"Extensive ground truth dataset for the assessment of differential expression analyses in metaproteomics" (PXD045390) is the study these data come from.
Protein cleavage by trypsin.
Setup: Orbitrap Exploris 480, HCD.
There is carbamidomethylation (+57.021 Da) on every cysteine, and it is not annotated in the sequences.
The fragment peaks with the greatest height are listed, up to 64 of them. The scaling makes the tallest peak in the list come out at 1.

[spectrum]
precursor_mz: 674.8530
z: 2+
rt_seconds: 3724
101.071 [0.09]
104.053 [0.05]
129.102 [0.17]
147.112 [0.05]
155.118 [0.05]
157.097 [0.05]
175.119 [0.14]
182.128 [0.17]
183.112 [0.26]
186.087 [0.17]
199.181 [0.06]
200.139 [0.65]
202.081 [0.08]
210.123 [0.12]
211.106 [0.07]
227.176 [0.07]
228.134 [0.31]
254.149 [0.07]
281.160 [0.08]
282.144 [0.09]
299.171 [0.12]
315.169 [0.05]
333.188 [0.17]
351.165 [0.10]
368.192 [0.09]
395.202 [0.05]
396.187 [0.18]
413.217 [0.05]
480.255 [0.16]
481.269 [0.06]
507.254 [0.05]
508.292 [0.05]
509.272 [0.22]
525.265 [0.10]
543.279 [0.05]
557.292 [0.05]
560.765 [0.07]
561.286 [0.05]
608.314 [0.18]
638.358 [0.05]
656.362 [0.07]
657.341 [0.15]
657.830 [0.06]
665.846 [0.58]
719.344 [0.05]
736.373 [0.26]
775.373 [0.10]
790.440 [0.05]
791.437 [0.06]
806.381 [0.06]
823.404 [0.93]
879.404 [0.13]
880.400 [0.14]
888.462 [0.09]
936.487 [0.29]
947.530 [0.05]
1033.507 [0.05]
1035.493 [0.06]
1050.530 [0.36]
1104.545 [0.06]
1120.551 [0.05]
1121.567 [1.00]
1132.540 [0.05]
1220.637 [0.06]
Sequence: QVANLSQQFGTR
Estimated probability: 99%
Modified residues: none; Formula: C57H93N19O19; Calculated mass: 1347.6895 Da; Precursor mass error: +1.4 ppm; Share of listed intensity explained: 70%; Bonds covered: 10 of 11; Neutral mass: 1347.691 Da; Order not shown by the fragments: G10-T11
Fragment assignments: y1+ (175.12), y3+ (333.19), y4+ (480.26), y5+ (608.31), y6+ (736.37), y7+ (823.40), y8+ (936.49), y9+ (1050.53), y10+ (1121.57), y10++ (561.29), y11+ (1220.64), b2+ (228.13), b3+ (299.17), b4+ (413.22), y6-NH3+ (719.34), y7-NH3+ (806.38), y9-NH3+ (1033.51), y10-NH3+ (1104.55), b2-H2O+ (210.12), b2-NH3+ (211.11), b3-H2O+ (281.16), b3-NH3+ (282.14), b4-H2O+ (395.20), b4-NH3+ (396.19), b5-H2O+ (508.29), b5-NH3+ (509.27), a1+ (101.07), a2+ (200.14), prec-H2O++ (665.85), internal AN (186.09)